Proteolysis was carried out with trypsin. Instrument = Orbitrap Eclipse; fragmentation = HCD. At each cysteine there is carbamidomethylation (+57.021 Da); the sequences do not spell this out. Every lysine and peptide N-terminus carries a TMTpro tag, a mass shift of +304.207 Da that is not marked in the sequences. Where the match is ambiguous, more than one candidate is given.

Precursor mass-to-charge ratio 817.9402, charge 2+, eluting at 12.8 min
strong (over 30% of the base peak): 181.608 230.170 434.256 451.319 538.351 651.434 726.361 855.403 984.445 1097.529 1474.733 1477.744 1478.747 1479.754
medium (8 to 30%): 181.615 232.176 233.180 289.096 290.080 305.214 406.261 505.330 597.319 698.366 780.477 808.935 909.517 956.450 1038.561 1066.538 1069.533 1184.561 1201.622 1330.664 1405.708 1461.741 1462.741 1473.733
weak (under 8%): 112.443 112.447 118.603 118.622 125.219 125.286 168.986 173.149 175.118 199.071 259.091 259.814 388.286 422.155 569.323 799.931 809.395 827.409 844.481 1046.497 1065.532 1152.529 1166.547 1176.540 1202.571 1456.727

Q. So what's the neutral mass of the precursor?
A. The neutral mass is 1633.866 Da, from (m/z − 1.00728) × 2.

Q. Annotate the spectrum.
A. y1 = 451.319, y2 = 538.351, y3 = 651.434, y4 = 780.477, y5 = 909.517, y6 = 1038.561, y7 = 1201.622, b1 = 434.256, b2 = 597.319, b3 = 726.361, b4 = 855.403, b5 = 984.445, b6 = 1097.529, b7 = 1184.561, b7-H2O = 1166.547, a1 = 406.261, a2 = 569.323, a3 = 698.366, a4 = 827.409, a5 = 956.450, a6 = 1069.533, parent-H2O++ = 808.935, int(EE) = 259.091, int(YEE) = 422.155, whole tag = 305.214

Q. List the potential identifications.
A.
1. EYEEEISK - 0.99

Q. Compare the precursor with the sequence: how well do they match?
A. The calculated m/z equals 817.9421; accordingly, the error equals -2.3 ppm.

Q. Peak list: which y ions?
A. y1, y2, y3, y4, y5, y6 and y7.

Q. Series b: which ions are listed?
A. b1, b2, b3, b4, b5, b6 and b7.

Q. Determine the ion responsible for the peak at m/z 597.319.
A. m/z 597.319 is labelled b2, which refers to the first 2 residues (EY), charge 1+.